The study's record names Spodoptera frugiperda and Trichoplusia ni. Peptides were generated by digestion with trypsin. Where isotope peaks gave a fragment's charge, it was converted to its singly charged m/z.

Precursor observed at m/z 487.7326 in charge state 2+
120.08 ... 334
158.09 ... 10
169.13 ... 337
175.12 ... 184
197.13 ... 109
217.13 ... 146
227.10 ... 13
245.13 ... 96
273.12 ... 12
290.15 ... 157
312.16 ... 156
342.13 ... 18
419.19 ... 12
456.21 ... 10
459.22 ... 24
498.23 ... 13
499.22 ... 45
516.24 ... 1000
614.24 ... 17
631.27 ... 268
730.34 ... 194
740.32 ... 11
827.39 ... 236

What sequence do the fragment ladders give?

For the precursor at m/z 487.7326 in charge state 2+, the neutral mass is 973.451 Da.

The y ions, taken from the C-terminus, build up from water plus a proton (19.018):
y1 175.12: +156.10 = R
y2 290.15: +115.03 = D
y3 419.19: +129.04 = E
y4 516.24: +97.05 = P
y5 631.27: +115.03 = D
y6 730.34: +99.07 = V
y7 827.39: +97.05 = P
Difference between MH+ and the last y ion: 147.07 = F

b ladder, read from the N-terminal end, beginning with a proton (1.007):
b2 245.13: +244.12 = possibly F + P, or L/I + M (order not shown)
b4 459.22: +214.09 = possibly D + V (order not shown)

Answer: the peptide is FPVDPEDR, with calculated mass 973.451 Da.

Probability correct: 0.99
Ions assigned: 120.08 imm(F); 158.09 y1-NH3; 169.13 internal PV-CO; 175.12 y1; 197.13 internal PV; 217.13 a2; 227.10 internal PE; 245.13 b2; 273.12 y2-NH3; 290.15 y2; 312.16 internal PVD; 342.13 internal DPE; 419.19 y3; 459.22 b4; 498.23 y4-H2O; 499.22 y4-NH3; 516.24 y4; 614.24 y5-NH3; 631.27 y5; 730.34 y6; 827.39 y7